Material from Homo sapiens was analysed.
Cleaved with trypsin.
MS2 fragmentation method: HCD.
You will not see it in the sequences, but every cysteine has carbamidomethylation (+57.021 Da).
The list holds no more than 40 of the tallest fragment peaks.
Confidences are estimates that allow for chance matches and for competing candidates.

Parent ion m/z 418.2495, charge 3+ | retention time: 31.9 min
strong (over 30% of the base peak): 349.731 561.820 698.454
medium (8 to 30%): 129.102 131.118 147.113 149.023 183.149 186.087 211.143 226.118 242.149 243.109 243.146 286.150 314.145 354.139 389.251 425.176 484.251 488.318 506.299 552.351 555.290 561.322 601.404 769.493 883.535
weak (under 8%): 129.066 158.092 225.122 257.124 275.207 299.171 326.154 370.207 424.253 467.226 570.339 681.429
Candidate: IQGANAPLVNKK
ID confidence: 99%
Modifications: none
Molecular formula: C55H97N17O16
Calculated monoisotopic mass: 1251.7299 Da
Share of listed intensity explained: 79%
Backbone bonds with an ion: 10 of 11
Protein match: Thioredoxin domain-containing protein 3 (NME8, Q8N427)
Taxon: Homo sapiens
Precursor neutral mass: 1251.727 Da
Stretches of unproven order: I1-Q2
Fragment matches: 698.454 -> y6+, 561.820 -> y11-NH3++, 349.731 -> y6++, 488.318 -> y4+, 129.102 -> y1-H2O+, 506.299 -> y10++, 601.404 -> y5+, 243.109 -> int(GAN), 389.251 -> y3+, 314.145 -> int(GANA), 186.087 -> int(QG), 242.149 -> b2+, 769.493 -> y7+, 484.251 -> b5+, 243.146 -> int(NK), 147.113 -> y1+, 552.351 -> int(PLVNK), 183.149 -> int(PL-CO), 555.290 -> b6+, 211.143 -> int(PL), 883.535 -> y8+, 275.207 -> y2+, 225.122 -> b2-NH3+, 257.124 -> int(QGA), 681.429 -> y6-NH3+, 467.226 -> b5-NH3+, 299.171 -> b3+, 158.092 -> int(QG-CO), 424.253 -> int(PLVN), 370.207 -> b4+, 129.066 -> int(GA)